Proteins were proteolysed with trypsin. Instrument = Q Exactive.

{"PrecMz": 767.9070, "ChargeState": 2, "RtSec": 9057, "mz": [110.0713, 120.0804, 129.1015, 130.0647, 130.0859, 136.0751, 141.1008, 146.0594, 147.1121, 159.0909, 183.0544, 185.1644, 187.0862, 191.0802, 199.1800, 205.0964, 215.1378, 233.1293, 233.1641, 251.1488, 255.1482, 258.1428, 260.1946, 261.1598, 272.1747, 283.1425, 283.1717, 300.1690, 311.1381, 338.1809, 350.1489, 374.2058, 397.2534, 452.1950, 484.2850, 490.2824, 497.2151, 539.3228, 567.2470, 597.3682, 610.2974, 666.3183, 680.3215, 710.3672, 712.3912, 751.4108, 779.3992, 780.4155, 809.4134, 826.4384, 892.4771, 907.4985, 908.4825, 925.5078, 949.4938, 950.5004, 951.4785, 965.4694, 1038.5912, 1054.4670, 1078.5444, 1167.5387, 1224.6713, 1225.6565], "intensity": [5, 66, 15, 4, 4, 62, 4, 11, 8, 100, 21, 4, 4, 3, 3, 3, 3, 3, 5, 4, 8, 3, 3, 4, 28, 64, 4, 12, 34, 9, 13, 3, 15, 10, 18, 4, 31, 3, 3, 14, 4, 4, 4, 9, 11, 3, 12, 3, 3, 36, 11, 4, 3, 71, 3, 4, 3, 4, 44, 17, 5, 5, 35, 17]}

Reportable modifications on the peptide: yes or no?
Modifications to report: none.

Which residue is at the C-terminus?
The residue is lysine (K).

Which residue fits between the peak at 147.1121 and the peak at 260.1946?
The distance between the peaks is 113.0825, which fits the residue mass of leucine or isoleucine (L/I), 113.0841.

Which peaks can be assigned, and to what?
147.1121: y1 +K, 260.1946: y2 +L, 397.2534: y3 +H, 484.2850: y4 +S, 597.3682: y5 +L, 712.3912: y6 +D, 826.4384: y7 +N, 925.5078: y8 +V, 1038.5912: y9 +I, 1224.6713: y10 +W, 311.1381: b2 +FY, 497.2151: b3 +W, 610.2974: b4 +I, 129.1015: y1-H2O, 130.0859: y1-NH3, 809.4134: y7-NH3, 907.4985: y8-H2O, 908.4825: y8-NH3, 283.1425: a2, 251.1488: int. HL, 272.1747: int. WI-CO, 300.1690: int. WI, 338.1809: int. LSH, 350.1489: int. YW, 110.0713: imm(H), 120.0804: imm(F), 136.0751: imm(Y), 159.0909: imm(W)

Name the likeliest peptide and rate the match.
FYWIVNDLSHLK
Est. probability: 0.99